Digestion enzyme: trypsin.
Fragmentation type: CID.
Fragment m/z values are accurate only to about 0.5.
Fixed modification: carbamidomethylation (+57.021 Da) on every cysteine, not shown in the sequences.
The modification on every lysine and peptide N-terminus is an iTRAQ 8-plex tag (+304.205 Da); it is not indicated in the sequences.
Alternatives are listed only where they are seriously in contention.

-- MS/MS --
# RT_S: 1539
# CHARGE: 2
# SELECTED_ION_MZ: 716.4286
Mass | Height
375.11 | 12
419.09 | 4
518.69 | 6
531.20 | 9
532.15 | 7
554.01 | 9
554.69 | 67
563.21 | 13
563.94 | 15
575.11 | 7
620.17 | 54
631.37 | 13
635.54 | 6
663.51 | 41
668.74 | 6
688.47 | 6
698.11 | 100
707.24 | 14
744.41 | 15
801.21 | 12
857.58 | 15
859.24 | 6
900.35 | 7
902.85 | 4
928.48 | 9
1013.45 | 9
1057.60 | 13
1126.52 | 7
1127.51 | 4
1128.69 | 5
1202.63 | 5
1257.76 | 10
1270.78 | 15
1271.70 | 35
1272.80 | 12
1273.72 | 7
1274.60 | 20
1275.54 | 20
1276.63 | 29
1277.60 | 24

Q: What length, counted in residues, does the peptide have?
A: Residues: 10.

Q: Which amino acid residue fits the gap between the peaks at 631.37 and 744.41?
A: The residue matching the gap of 113.04 is leucine or isoleucine (L/I), residue mass 113.08.

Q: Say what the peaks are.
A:
* 375.11 = y3 +AER
* 575.11 = y5 +AE
* 688.47 = y6 +L
* 801.21 = y7 +L
* 900.35 = y8 +V
* 1013.45 = y9 +L
* 419.09 = b1 +N
* 631.37 = b3 +LV
* 744.41 = b4 +L
* 857.58 = b5 +L
* 928.48 = b6 +A
* 1057.60 = b7 +E
* 1128.69 = b8 +A
* 1257.76 = b9 +E
* 707.24 = precursor-H2O²⁺

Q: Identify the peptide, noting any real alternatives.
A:
#1 NLVLLAEAER | very strong, 99%

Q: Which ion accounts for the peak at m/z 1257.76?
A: The ion observed at m/z 1257.76 is b9. It represents the first 9 residues (NLVLLAEAE), charge 1+.